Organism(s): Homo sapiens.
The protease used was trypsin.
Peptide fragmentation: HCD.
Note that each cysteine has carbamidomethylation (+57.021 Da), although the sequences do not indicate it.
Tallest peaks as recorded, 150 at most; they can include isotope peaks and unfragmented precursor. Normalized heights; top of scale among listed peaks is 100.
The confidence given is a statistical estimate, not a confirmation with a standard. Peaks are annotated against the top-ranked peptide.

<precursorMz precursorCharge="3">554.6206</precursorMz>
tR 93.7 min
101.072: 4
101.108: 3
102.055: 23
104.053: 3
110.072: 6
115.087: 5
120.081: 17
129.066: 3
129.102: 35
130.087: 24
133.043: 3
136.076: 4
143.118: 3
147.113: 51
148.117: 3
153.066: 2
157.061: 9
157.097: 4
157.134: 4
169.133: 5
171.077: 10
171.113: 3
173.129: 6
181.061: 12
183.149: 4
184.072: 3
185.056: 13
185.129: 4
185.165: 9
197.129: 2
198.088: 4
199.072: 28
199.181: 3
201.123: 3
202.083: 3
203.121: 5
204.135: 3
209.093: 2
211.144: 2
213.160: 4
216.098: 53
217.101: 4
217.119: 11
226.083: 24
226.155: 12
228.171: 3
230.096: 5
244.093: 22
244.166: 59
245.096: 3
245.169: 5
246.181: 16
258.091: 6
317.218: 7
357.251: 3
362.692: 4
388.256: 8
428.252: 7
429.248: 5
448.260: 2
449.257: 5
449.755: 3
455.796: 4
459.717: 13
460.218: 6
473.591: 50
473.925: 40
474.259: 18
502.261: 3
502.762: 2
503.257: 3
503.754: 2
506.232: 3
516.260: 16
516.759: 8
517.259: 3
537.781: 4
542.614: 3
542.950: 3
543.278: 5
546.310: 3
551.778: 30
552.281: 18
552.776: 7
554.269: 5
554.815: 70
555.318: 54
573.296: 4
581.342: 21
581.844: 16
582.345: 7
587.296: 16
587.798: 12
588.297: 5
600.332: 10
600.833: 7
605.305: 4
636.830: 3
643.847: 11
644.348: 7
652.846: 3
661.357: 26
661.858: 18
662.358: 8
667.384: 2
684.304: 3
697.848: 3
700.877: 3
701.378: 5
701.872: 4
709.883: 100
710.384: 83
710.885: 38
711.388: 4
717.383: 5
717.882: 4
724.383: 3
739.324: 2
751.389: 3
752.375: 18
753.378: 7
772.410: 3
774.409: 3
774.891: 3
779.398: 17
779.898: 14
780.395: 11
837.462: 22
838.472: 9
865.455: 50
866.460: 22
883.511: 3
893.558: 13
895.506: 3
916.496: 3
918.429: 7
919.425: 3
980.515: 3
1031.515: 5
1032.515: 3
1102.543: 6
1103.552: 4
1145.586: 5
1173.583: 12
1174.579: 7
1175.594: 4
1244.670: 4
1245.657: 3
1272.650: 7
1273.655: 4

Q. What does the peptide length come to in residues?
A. 16 residues long.

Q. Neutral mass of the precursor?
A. In daltons, 1660.840, from (m/z − 1.00728) × 3.

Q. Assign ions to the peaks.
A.
mz,ion
147.113,y_1
246.181,y_2
317.218,y_3
388.256,y_4
581.342,y_12++
661.357,y_13++
709.883,y_14++
473.591,y_14+++
774.409,y_15++
244.093,b_2
129.102,y_1-H2O
130.087,y_1-NH3
228.171,y_2-H2O
652.846,y_13-NH3++
700.877,y_14-H2O++
226.083,b_2-H2O
216.098,a_2
101.108,immonium K
102.055,immonium E
120.081,immonium F
133.043,immonium C(cam)
148.117,y_1 isotope
217.101,a_2 isotope
245.096,b_2 isotope
473.925,y_14+++ isotope
474.259,y_14+++ 2nd isotope
581.844,y_12++ isotope
582.345,y_12++ 2nd isotope
661.858,y_13++ isotope
662.358,y_13++ 2nd isotope
701.378,y_14-H2O++ isotope
710.384,y_14++ isotope
710.885,y_14++ 2nd isotope
711.388,y_14++ 3rd isotope

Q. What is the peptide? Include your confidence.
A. NEPCGARFGTAIAAVK
Reliability: 99%